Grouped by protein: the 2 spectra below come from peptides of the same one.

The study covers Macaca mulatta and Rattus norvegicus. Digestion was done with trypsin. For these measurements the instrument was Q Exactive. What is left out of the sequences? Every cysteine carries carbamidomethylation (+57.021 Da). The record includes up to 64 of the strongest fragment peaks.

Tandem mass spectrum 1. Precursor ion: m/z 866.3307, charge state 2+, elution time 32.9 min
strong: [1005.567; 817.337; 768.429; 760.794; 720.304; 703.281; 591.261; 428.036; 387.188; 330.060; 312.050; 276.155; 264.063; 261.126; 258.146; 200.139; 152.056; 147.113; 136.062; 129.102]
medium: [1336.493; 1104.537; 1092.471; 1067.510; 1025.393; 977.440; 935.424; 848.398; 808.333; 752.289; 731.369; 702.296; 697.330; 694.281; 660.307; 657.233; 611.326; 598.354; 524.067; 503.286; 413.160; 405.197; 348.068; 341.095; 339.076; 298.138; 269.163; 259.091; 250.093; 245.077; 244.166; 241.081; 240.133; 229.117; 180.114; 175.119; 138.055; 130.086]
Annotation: 147.11 = y_1 | 276.16 = y_2 | 405.20 = y_3 | 591.26 = y_5 | 720.30 = y_6 | 848.40 = y_7 | 977.44 = y_8 | 1092.47 = y_9 | 229.12 = b_2 | 129.10 = y_1-H2O | 130.09 = y_1-NH3 | 258.15 = y_2-H2O | 387.19 = y_3-H2O | 702.30 = y_6-H2O | 703.28 = y_6-NH3 | 760.79 = y_13-H3PO4^2 | 298.14 = b_3-H3PO4 | 657.23 = b_6-H3PO4 | 817.34 = precursor-H3PO4^2 | 241.08 = int. EE-H2O | 245.08 = int. DE | 259.09 = int. EE
Candidate sequences:
1. LDS(ph)DEDEKEGEEEK - 0.99

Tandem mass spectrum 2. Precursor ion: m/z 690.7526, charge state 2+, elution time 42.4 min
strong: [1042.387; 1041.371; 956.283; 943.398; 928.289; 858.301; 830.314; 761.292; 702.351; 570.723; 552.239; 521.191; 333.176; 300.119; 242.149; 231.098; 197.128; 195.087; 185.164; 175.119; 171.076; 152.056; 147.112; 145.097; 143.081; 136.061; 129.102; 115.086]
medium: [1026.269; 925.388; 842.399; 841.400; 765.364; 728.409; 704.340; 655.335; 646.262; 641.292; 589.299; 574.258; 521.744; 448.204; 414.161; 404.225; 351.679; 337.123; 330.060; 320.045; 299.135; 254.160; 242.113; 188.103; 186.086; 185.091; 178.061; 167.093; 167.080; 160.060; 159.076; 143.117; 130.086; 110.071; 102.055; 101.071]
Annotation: 147.11 = y_1 | 333.18 = y_3 | 448.20 = y_4 | 1026.27 = y_8 | 143.08 = b_2 | 242.15 = b_3 | 129.10 = y_1-H2O | 130.09 = y_1-NH3 | 646.26 = y_6-H3PO4 | 761.29 = y_7-H3PO4 | 928.29 = y_8-H3PO4 | 1041.37 = y_9-H3PO4 | 521.19 = y_9-H3PO4^2 | 570.72 = y_10-H3PO4^2 | 115.09 = a_2 | 102.06 = imm. E
Candidate sequences:
1. AAVLS(ph)DS(ph)EDGEK - 0.99

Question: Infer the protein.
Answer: Protein IWS1 homolog (IWS1, G7NB48, Macaca mulatta).

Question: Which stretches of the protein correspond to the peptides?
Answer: LDSDEDEKEGEEEK (375-388), AAVLSDSEDGEK (394-405).

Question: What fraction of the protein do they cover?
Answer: Together they cover 26 out of 819 residues (3%).